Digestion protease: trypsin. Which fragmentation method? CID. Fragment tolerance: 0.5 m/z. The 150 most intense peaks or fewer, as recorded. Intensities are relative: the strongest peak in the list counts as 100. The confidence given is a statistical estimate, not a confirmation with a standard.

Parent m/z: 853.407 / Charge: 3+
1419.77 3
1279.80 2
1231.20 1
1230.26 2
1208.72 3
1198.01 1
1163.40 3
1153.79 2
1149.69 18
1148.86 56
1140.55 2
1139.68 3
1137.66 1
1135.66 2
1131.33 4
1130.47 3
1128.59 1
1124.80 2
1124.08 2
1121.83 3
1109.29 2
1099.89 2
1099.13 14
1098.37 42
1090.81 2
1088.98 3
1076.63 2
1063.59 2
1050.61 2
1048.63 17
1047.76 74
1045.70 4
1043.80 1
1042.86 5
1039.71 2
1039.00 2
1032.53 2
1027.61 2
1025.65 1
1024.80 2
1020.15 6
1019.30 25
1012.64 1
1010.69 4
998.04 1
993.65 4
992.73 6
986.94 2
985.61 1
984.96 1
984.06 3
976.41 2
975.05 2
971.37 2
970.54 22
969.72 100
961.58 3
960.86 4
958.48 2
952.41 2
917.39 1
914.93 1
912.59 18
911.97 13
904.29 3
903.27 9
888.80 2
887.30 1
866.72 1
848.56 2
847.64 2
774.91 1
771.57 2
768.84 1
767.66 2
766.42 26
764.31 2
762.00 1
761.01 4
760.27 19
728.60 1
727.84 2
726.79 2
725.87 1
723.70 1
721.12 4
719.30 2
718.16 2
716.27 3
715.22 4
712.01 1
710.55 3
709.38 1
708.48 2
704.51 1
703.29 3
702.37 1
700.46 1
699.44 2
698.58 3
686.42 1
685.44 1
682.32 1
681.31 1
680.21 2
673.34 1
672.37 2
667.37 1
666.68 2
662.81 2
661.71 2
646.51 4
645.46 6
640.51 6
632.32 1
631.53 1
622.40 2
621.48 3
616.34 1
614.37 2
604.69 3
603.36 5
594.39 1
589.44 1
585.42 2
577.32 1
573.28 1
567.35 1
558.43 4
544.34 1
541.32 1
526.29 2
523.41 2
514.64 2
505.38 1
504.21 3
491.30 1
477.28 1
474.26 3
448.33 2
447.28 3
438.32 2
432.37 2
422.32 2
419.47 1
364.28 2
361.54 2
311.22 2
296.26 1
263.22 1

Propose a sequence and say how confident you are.
VYTTGVDENANDAYSDVVSGTRPK (99%)

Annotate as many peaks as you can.
b4-H2O at 447.28 | b5-H2O at 504.21 | y5 at 558.43 | b6-H2O at 603.36 | b6 at 621.48 | y6 at 645.46 | y22-H2O(3+) at 760.27 | y22(3+) at 766.42 | y17-H2O(2+) or y17-NH3(2+) at 903.27 | y17(2+) at 911.97 | y9 at 958.48 | y18(2+) at 969.72 | y19(2+) at 1019.30 | y10 at 1045.70 | y20(2+) at 1047.76 | y21(2+) at 1098.37 | y22(2+) at 1148.86 | y11 at 1208.72 | y23(2+) at 1230.26

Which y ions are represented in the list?
y5, y6, y9, y10, y11, y17, y18, y19, y20, y21, y22 and y23.

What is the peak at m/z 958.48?
At m/z 958.48: y9, corresponding to the last 9 residues (DVVSGTRPK), charge 1+.